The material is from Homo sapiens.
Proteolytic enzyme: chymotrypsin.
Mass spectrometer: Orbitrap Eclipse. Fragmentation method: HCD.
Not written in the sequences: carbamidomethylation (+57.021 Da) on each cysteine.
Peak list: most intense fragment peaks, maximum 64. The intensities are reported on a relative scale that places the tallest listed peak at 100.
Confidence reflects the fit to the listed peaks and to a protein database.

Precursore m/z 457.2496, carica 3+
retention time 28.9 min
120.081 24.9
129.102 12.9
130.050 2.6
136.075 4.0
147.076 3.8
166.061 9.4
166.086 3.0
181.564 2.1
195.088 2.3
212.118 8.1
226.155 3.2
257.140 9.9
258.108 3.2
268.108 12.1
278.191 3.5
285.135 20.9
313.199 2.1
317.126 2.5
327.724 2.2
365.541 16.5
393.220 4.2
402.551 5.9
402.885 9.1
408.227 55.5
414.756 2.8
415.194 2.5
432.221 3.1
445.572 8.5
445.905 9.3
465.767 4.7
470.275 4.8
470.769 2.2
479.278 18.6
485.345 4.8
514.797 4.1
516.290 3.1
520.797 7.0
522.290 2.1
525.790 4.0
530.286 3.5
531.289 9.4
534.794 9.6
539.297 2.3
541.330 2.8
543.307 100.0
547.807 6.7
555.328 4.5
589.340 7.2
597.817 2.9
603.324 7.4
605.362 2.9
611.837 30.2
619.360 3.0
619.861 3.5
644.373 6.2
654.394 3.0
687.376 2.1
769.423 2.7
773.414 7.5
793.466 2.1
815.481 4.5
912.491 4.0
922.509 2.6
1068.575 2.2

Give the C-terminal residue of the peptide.
Glutamine, Q.

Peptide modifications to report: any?
No modifications to list.

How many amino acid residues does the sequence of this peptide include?
Number of residues: 11.

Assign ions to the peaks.
y1 +Q 147.08 | y3 +RE 432.22 | y4 +V 531.29 | y5 +I 644.37 | y6 +E 773.41 | y8++ +VR 514.80 | y9++ +G 543.31 | y10++ +H 611.84 | y10+++ 408.23 | b2 +FH 285.14 | y1-NH3 130.05 | y2-H2O 258.11 | y3-NH3 415.19 | y7-NH3 912.49 | y9-NH3 1068.58 | y9-NH3++ 534.79 | b9-NH3++ 539.30 | a2 257.14 | internal-HG 195.09 | internal-GVR 313.20 | Imm-F 120.08

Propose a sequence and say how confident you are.
FHGVREIVREQ
Est. probability: 0.99